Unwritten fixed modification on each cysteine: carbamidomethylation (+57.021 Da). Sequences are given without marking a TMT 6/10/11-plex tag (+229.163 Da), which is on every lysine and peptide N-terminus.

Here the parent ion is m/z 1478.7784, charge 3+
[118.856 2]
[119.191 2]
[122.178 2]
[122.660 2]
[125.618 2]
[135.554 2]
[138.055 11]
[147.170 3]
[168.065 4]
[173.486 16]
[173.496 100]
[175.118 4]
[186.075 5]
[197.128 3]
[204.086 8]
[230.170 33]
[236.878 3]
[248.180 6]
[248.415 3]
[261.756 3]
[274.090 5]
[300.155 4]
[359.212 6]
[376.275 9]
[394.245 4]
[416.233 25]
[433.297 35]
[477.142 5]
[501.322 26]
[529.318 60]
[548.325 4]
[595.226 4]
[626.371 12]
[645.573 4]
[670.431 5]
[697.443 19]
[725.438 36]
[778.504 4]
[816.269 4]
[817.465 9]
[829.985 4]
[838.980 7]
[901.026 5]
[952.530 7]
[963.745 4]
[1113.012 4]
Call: EGIPVPPPDTSKPLGPDDAIDALSLDLTCSSPTADGK [strong]
Calculated monoisotopic mass: 4433.3132 Da
Precursor error: +0.0 ppm
Intensity explained: 55%
Bonds covered: 10 of 36
Measured neutral mass: 4433.313 Da
Fragment matches: 529.318 [b(3)], 725.438 [b(5)], 433.297 [y(2)], 230.170 [cleaved tag], 501.322 [a(3)], 416.233 [b(2)], 697.443 [a(5)], 626.371 [b(4)], 817.465 [y(6)], 376.275 [y(1)], 838.980 [b(12)^2+], 359.212 [b(1)], 829.985 [b(12)-H2O^2+], 548.325 [y(3)], 300.155 [int DAI], 197.128 [int PV]

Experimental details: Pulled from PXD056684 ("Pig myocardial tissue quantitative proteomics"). Species of origin: Sus scrofa domesticus. Protein cleavage by trypsin. Precursors were fragmented using HCD; instrument: Orbitrap Fusion.